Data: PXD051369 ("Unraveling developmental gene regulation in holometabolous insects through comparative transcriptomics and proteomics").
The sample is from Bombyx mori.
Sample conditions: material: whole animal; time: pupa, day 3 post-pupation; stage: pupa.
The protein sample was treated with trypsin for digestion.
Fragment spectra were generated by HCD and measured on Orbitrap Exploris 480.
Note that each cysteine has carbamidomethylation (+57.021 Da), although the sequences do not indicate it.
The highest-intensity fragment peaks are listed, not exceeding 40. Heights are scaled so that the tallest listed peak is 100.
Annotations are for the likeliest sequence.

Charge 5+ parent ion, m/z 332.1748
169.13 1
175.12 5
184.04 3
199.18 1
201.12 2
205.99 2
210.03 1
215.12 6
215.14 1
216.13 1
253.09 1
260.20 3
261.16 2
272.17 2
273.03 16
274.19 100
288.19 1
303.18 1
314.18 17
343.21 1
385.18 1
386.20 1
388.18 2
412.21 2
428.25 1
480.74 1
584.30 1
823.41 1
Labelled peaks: 261.16 -> y2 +NK | 823.41 -> y7 | 412.21 -> y7 2+ | 480.74 -> y8 2+ +H | 386.20 -> y10 3+ +PV
Rank 1: LGSKDPVHPNDHVNK
Confidence: 0.90
Modified residues: none
Chemical formula: C71H113N23O23
Theoretical neutral mass: 1655.8380 Da
Precursor mass error: -0.2 ppm
Matched intensity: 4%
Bond coverage: 4 of 14
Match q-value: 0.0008
Precursor neutral mass: 1655.838 Da